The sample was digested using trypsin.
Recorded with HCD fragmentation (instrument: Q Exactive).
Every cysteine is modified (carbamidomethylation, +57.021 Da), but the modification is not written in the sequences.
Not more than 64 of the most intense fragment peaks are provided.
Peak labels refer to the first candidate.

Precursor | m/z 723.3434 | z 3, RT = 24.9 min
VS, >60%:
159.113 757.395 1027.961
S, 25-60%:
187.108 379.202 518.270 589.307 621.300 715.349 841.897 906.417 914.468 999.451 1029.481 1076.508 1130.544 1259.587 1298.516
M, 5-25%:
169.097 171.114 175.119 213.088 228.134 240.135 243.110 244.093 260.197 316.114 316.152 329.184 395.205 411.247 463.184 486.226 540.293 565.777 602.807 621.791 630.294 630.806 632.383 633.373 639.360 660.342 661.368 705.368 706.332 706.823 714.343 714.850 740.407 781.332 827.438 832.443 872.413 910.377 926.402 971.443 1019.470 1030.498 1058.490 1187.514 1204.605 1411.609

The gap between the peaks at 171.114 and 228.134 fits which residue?
The peaks are 57.020 apart, matching glycine (G) with residue mass 57.021.

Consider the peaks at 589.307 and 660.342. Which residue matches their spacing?
The step is 71.035; alanine (A) has residue mass 71.037 and matches it.

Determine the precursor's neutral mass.
Using (m/z − 1.00728) × 3, the mass is 2167.008 Da.

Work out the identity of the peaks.
y1 +R (175.119), y5 (518.270), y6 +A (589.307), y7 +A (660.342), y8 +P (757.395), y8 2+ (379.202), y11 +ADD (1058.490), y14 2+ +PQE (706.823), y17 2+ +GGR (841.897), y18 2+ +E (906.417), y20 2+ +GE (999.451), y21 2+ +G (1027.961), b2 +IG (171.114), b3 +G (228.134), b14 (1411.609), int PA (169.097), int DP (213.088), int PAA (240.135), int GGE (244.093), int GEE (316.114)

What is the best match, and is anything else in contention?
1. IGGEEGGRPQEADDPAAGSQAR | 99%

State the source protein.
Sphingomyelin phosphodiesterase 3 (Smpd3, Q9JJY3), residues 245 to 266.